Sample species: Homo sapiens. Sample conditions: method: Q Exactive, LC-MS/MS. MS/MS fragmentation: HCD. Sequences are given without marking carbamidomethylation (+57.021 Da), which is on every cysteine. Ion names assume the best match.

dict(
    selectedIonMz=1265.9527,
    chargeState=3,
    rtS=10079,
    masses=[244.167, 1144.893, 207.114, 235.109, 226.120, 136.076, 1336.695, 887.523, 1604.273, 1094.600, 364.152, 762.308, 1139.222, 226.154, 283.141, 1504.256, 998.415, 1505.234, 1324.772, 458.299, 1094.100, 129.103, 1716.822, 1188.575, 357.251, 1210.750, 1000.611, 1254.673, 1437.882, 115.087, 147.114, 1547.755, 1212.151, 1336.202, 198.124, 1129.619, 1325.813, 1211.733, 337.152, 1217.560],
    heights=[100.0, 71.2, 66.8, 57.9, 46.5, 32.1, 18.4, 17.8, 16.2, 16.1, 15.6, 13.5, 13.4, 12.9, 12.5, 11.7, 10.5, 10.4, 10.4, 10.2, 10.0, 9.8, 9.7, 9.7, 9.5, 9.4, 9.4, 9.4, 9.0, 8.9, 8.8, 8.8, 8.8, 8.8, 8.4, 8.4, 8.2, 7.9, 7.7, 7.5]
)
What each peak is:
147.114  y1
244.167  y2
357.251  y3
458.299  y4
887.523  y8
1000.611  y9
1210.750  y11
1324.772  y13
1437.882  y14
1094.100  y22²⁺
1129.619  y23²⁺
1254.673  y25²⁺
1336.202  y26²⁺
1604.273  y32²⁺
1716.822  y34²⁺
235.109  b2
364.152  b3
129.103  y1-H2O
226.154  y2-H2O
207.114  a2
198.124  int PQ-CO
226.120  int PQ
283.141  int PQG
136.076  immonium Y
1094.600  y22²⁺ M+1
1336.695  y26²⁺ M+1
Peptide matches:
#1 AYEPQGGSGYDYSYAGGRGSYGDLGGPIITTQVTIPK (prob. 0.90)
Modified residues: none
Explained intensity: 73%
Backbone bonds with an ion: 16 of 36
Protein: Heterogeneous nuclear ribonucleoprotein K (HNRNPK, P61978)
Position in protein: 360-396
Taxon: Homo sapiens
Residues the ladder does not order: A1-Y2, P4-Q5, G6-D11, S13-Y14, G16-D23, P27-I28, T30-V33